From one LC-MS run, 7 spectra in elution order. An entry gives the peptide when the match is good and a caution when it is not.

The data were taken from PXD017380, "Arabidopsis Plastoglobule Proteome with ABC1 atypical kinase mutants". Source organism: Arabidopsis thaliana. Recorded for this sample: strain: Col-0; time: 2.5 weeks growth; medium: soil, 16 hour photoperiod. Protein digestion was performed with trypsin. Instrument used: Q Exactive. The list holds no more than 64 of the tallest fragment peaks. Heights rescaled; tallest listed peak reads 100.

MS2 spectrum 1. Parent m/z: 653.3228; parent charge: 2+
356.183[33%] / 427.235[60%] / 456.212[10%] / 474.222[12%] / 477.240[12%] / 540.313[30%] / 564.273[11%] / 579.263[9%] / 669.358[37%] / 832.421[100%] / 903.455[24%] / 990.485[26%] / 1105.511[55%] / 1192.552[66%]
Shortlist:
  LSDSAYEIALSH, probability 99%
Molecular formula: C57H88N14O21 | Precursor mass error: +4.7 ppm | Matched intensity: 87% | Cleavages seen: 8 of 11
Peak assignments: 427.24 is y4, 540.31 is y5 +I, 669.36 is y6 +E, 832.42 is y7 +Y, 903.46 is y8 +A, 990.49 is y9 +S, 1105.51 is y10 +D, 1192.55 is y11 +S, 474.22 is b5, 456.21 is b5-H2O

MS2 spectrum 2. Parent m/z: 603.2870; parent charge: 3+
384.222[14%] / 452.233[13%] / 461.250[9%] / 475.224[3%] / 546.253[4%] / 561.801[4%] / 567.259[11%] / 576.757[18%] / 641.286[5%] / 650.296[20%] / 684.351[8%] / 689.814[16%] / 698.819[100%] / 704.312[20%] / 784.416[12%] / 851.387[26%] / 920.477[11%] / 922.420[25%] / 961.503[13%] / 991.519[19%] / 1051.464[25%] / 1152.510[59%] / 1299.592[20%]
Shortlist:
  SGGPIPFTEAFHDYNR, probability 99%
Molecular formula: C82H114N22O25 | Precursor mass error: +3.7 ppm | Matched intensity: 80% | Cleavages seen: 9 of 15
Peak assignments: 452.23 is y3 +YNR, 567.26 is y4 +D, 704.31 is y5 +H, 851.39 is y6 +F, 922.42 is y7 +A, 1051.46 is y8 +E, 1152.51 is y9 +T, 576.76 is y9++, 1299.59 is y10 +F, 650.30 is y10++, 698.82 is y11++ +P, 641.29 is y10-H2O++, 689.81 is y11-H2O++, 475.22 is int PFTE

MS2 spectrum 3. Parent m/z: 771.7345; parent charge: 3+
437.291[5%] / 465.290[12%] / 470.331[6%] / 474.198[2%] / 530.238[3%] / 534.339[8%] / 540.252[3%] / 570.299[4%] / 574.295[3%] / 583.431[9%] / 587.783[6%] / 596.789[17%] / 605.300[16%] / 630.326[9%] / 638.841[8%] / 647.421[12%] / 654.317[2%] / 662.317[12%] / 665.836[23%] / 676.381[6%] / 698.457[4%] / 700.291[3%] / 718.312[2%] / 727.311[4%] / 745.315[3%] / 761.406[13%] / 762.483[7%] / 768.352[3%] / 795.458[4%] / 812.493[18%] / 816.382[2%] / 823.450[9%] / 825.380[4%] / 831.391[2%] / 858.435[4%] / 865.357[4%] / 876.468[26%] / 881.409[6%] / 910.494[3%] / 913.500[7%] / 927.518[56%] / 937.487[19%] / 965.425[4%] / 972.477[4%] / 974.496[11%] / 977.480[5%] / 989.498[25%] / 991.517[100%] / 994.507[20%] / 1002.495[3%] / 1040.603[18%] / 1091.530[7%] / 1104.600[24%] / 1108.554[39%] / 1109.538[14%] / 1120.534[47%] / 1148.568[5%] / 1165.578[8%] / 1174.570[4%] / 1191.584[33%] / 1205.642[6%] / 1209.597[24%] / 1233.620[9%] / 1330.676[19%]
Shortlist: unknown

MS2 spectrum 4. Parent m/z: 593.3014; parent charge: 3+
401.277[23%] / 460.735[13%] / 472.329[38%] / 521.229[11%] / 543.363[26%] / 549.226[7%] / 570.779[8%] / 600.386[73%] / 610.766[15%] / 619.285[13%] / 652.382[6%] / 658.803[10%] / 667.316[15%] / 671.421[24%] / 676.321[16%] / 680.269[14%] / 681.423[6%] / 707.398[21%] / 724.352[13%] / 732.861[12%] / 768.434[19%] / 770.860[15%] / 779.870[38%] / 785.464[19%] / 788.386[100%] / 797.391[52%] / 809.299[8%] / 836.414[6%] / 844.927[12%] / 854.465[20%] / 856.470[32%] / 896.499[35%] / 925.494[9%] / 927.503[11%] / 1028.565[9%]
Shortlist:
  AIELPNAMENAGAALIR with an aluminium ion in place of three protons (+23.958 Da) (unlocalised), probability 90%
Peak assignments: 472.33 is y4, 543.36 is y5 +A, 600.39 is y6 +G, 671.42 is y7 +A, 785.46 is y8 +N, 570.78 is y11++ +AME(al), 676.32 is y13++ +PN, 732.86 is y14++ +L, 797.39 is y15++ +E, 768.43 is y8-NH3, 460.74 is y9-H2O++, 619.29 is y12-NH3++, 667.32 is y13-H2O++, 724.35 is y14-NH3++, 788.39 is y15-H2O++, 844.93 is y16-H2O++

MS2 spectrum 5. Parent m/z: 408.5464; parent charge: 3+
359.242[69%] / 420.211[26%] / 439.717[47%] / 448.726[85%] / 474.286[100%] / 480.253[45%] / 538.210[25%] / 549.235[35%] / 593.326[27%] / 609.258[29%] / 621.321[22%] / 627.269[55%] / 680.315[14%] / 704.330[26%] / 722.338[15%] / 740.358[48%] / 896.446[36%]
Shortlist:
  DLVGVLEDAIR, carrying an aluminium ion in place of three protons (+23.958 Da) at an undetermined site, probability 90%
Peak assignments: 359.24 is y3 +AIR, 627.27 is y5 +E(al)D, 740.36 is y6 +L, 420.21 is y7++ +V, 896.45 is y8 +G, 448.73 is y8++, 609.26 is y5-H2O, 722.34 is y6-H2O, 439.72 is y8-H2O++

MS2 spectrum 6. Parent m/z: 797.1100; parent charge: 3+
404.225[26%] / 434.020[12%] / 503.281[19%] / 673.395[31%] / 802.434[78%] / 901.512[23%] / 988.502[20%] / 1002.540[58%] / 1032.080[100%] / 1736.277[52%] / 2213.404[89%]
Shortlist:
  SAPAPLLYKEFGITVEAVVDAAK, probability 90%
Molecular formula: C111H177N25O33 | Precursor mass error: +5.9 ppm | Matched intensity: 61% | Cleavages seen: 6 of 22
Peak assignments: 503.28 is y5, 673.40 is y7 +AV, 802.43 is y8 +E, 901.51 is y9 +V, 1002.54 is y10 +T, 1032.08 is y19++

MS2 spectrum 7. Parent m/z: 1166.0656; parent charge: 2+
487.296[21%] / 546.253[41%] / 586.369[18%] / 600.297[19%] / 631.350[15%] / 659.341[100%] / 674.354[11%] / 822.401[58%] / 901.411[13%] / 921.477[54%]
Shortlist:
  YGDPLIYVTENGFSTSGGPIPF, probability 60%
Peak assignments: 674.35 is y7, 546.25 is b5, 659.34 is b6 +I, 822.40 is b7 +Y, 921.48 is b8 +V, 631.35 is a6